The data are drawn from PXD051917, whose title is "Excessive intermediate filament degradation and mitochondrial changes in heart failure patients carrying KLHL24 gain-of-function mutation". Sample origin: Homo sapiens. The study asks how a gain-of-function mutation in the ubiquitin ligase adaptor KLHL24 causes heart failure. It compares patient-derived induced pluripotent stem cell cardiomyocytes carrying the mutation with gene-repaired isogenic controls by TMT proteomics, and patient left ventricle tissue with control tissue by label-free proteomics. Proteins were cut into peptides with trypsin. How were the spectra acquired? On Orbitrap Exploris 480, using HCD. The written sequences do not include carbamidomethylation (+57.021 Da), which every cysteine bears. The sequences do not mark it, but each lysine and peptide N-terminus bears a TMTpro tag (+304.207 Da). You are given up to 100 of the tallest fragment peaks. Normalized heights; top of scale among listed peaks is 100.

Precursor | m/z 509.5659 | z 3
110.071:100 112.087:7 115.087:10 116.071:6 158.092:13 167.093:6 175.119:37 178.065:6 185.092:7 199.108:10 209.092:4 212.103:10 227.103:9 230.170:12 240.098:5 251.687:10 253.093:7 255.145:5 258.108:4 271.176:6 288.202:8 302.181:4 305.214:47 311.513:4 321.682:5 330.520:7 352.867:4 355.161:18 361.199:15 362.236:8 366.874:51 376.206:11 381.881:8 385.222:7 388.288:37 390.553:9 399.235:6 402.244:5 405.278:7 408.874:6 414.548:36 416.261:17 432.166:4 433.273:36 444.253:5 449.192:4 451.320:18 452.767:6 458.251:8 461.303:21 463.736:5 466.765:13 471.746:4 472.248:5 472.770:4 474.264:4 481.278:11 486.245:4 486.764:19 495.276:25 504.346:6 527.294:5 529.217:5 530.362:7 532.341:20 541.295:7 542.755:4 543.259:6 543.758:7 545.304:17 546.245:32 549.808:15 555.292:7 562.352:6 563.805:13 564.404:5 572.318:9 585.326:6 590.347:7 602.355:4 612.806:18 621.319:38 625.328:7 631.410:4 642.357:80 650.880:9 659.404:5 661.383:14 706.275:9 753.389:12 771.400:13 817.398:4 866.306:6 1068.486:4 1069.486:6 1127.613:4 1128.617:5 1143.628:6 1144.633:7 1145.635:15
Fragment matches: 175.12 y1 +R; 449.19 y3 +NC; 546.25 y4 +P; 706.28 y5 +C; 866.31 y6 +C; 362.24 b1 +G; 433.27 b2 +A; 532.34 b3 +V; 661.38 b4 +E; 158.09 y1-NH3; 432.17 y3-NH3; 529.22 y4-NH3; 405.28 a2; 504.35 a3; 112.09 R-NH3 immonium; 305.21 tag ion
Leading candidate: GAVECCPNCR (prob. 0.99)
Elemental formula: C53[13C]7H100N18[15N]2O20S3 | Monoisotopic mass: 1525.6760 Da | Protein match: DnaJ homolog subfamily A member 1 (DNAJA1, P31689) | Protein positions: 145-154